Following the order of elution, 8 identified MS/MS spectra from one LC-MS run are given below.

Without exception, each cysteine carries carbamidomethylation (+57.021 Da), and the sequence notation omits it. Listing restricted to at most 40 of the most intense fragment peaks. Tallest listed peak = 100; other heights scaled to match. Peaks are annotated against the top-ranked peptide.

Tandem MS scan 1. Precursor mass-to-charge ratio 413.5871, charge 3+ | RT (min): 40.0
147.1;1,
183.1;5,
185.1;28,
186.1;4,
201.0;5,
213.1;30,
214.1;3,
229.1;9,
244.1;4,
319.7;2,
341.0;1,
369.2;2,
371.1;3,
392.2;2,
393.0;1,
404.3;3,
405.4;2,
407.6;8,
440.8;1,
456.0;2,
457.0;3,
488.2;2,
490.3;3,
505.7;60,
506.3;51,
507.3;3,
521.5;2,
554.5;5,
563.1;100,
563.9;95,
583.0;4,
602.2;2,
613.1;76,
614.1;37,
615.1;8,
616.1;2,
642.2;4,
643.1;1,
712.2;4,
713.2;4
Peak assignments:
488.2: y4
505.7: y9(2+)
563.1: y10(2+) +D
229.1: b2 +ID
490.3: b9(2+)
201.0: a2
407.6: p-18(3+)
Best match: IDGRPVIEVIK
Assignment confidence: very strong
Modifications: none
Chemical formula: C56H99N15O16
Calculated monoisotopic mass: 1237.7394 Da

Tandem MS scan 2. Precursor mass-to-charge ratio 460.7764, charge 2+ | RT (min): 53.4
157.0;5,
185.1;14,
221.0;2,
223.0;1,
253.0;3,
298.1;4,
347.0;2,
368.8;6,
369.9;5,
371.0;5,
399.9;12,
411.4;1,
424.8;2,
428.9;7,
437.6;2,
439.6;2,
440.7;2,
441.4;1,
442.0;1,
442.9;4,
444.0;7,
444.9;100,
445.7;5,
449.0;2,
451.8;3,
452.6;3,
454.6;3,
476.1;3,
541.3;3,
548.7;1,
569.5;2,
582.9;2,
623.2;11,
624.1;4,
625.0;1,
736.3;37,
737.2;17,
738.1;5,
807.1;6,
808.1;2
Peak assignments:
476.1: y4
623.2: y5 +F
736.3: y6 +L
368.8: y6(2+)
185.1: b2 +IA
298.1: b3 +L
444.9: b4 +F
157.0: a2
451.8: p-18(2+)
624.1: y5+i
737.2: y6+i
Best match: IALFESIK
Assignment confidence: very strong
Modifications: none
Chemical formula: C44H73N9O12
Calculated monoisotopic mass: 919.5379 Da

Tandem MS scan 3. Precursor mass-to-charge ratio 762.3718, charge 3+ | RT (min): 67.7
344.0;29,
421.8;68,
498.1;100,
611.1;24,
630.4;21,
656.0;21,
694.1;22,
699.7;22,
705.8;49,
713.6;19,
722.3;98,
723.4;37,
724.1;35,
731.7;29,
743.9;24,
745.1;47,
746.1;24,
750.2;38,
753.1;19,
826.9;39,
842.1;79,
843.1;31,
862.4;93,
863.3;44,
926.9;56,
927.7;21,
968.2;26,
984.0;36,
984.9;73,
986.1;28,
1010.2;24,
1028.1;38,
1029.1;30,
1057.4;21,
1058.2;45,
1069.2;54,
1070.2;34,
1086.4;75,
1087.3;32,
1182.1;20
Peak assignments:
630.4: y6
421.8: y8(2+) +PD
826.9: y14(2+)
862.4: y15(2+) +A
926.9: y16(2+) +E
984.9: y17(2+) +D
1058.2: y18(2+) +F
705.8: y18(3+)
1086.4: y19(2+) +G
1057.4: b9
722.3: b12(2+) +KEE
713.6: b12-18(2+)
Best match: LGFDEAFNYKEEPDLDAALK
Assignment confidence: very strong
Modifications: none
Chemical formula: C104H153N23O35
Calculated monoisotopic mass: 2284.0899 Da

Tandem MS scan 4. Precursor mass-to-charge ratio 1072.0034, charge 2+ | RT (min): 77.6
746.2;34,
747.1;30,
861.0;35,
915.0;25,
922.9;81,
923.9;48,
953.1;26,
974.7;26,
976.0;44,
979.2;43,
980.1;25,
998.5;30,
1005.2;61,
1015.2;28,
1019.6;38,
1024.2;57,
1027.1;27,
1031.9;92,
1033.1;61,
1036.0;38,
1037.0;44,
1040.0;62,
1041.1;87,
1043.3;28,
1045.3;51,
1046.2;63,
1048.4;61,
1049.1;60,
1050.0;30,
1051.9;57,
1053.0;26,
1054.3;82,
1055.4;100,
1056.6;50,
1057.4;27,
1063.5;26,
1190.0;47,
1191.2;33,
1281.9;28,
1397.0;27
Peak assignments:
746.2: y6
861.0: y7 +D
922.9: y15(2+)
1015.2: y17(2+) +AL
953.1: b8
1054.3: b9 +T
Best match: NALHDCLETIDDTLDELR
Assignment confidence: strong
Modifications: only the fixed ones
Chemical formula: C88H143N25O35S
Calculated monoisotopic mass: 2141.9899 Da

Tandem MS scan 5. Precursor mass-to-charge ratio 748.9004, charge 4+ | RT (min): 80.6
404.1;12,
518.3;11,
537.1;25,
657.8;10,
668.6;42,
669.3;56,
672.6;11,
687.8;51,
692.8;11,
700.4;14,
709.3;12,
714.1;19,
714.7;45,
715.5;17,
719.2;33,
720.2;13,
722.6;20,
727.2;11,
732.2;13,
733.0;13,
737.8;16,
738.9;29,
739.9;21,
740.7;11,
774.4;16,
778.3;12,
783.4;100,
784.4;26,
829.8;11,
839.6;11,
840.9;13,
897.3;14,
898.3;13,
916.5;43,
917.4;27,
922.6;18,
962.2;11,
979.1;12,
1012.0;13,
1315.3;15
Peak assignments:
727.2: y6
669.3: y13(2+)
719.2: y14(2+) +T
783.4: y16(2+) +AG
979.1: y19(2+) +YDI
922.6: y27(3+)
778.3: b15(2+)
709.3: y6-18
738.9: y15-18(2+)
714.7: y21(3+) or b13(2+)
897.3: y18(2+) or b18-18(2+)
Best match: LNPLVSDLALYDIAGTPGVAADVSHINTR
Assignment confidence: strong
Modifications: none
Chemical formula: C132H214N36O43
Calculated monoisotopic mass: 2991.5665 Da

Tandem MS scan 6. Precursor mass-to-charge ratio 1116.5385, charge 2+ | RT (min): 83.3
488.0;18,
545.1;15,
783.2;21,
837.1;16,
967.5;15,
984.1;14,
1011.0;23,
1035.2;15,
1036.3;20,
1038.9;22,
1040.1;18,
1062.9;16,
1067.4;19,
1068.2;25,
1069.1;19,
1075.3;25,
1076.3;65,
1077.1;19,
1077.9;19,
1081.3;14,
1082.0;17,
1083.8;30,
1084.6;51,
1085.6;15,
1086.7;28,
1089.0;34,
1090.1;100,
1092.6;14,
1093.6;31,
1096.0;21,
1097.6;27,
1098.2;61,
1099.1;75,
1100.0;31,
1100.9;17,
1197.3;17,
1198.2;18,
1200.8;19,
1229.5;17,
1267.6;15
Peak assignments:
1098.2: y9
967.5: y8-17
Best match: IVTCGEDFLVNFYEGPPFK
Assignment confidence: strong
Modifications: only the fixed ones
Chemical formula: C105H150N22O30S
Calculated monoisotopic mass: 2231.0609 Da

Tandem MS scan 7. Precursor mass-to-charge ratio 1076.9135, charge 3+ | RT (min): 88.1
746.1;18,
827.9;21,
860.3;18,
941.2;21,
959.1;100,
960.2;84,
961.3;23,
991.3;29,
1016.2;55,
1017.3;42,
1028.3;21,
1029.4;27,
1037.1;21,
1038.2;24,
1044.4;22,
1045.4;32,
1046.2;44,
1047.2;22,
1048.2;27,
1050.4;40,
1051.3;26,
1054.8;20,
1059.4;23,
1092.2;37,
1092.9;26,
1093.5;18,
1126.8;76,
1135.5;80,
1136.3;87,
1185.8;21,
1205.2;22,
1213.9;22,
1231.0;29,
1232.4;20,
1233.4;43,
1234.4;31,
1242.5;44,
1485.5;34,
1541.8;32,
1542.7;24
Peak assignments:
1016.2: y9
827.9: y15(2+)
1092.2: y20(2+)
1213.9: y23(2+) +GVS
746.1: b7
860.3: b9 +GG
1046.2: b11 +VS
1185.8: b24(2+)
1485.5: b29(2+)
1541.8: b30(2+) +L
1028.3: b11-18
1048.2: b21-18(2+)
941.2: b10-18 or y8-18
959.1: y8 or b10
1135.5: y21(2+) or b23(2+)
1017.3: y9+i
1047.2: b11+i
Best match: LALYTALGGVSPSACLPITIDVGTNNEQLLK
Assignment confidence: strong
Modifications: only the fixed ones
Chemical formula: C143H238N36O46S
Calculated monoisotopic mass: 3227.7112 Da

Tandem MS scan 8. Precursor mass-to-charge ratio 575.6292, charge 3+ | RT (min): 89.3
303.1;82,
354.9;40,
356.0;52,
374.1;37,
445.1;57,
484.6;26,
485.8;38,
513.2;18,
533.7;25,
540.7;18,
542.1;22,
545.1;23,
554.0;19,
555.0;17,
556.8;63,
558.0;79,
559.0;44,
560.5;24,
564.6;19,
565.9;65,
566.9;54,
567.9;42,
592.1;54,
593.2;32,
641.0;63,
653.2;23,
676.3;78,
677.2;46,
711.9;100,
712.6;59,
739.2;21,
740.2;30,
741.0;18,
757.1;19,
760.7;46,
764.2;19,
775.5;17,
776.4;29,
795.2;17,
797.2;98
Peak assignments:
303.1: y3 +GAR
374.1: y4 +A
445.1: y5 +A
592.1: y6 +F
739.2: y7 +F
542.1: y10(2+) +ITE
760.7: y14(2+)
641.0: b11(2+)
676.3: b12(2+) +A
711.9: b13(2+) +A
740.2: b14(2+) +G
Best match: GM(ox)PLEVITEFFAAGAR
Assignment confidence: very strong
Modifications: oxidation on M2
Chemical formula: C78H121N19O23S
Calculated monoisotopic mass: 1723.8603 Da

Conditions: Digested with trypsin. These are CID spectra. Fragments were measured at unit resolution, so match them within 0.5 m/z.